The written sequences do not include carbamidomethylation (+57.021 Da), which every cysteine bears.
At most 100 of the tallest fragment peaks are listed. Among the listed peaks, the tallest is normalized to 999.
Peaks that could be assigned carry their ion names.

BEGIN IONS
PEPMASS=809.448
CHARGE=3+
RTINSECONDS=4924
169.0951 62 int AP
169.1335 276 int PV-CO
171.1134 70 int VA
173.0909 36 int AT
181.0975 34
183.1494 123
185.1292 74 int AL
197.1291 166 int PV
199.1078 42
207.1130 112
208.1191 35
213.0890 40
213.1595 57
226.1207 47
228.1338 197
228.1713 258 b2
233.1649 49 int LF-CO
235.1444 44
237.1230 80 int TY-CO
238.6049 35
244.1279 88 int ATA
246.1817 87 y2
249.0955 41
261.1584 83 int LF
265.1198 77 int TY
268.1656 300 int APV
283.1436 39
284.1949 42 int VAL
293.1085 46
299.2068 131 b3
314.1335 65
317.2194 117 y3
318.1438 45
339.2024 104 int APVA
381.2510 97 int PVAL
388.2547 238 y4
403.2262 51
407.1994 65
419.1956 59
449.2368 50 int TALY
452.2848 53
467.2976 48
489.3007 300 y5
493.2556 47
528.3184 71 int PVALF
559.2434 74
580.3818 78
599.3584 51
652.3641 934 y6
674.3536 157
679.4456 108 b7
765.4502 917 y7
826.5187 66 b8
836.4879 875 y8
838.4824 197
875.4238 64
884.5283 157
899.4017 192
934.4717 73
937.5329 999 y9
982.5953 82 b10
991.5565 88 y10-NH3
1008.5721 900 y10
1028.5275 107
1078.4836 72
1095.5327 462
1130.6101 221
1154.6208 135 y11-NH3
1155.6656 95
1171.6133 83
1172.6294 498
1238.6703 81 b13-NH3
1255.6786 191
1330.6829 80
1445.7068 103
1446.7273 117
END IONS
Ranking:
#1 VKAPVALFGVDGTYATALYTAAVK, 99%
Molecular formula: C114H180N26O32
Calculated monoisotopic mass: 2425.3257 Da
Explained intensity: 65%
Bond coverage: 14 of 23
Protein match: ATP synthase subunit 5, mitochondrial (SMACR_02347, A0A8S8ZVN6)
Protein positions: 30-53
Protein's organism: Sordaria macrospora
Measured neutral mass: 2425.322 Da

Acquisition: The specimen is from Sordaria macrospora. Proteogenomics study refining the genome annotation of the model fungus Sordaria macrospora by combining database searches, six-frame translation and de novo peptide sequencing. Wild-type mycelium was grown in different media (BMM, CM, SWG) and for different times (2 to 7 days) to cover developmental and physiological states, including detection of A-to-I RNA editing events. Conditions of this sample: strain: R19027 (wild type); genotype: wild type; genome: PRJNA391581; material: mycelium; time: 7 days; medium: BMM liquid medium; method: trypsin digestion, pH 8. Digestion of the proteins employed trypsin.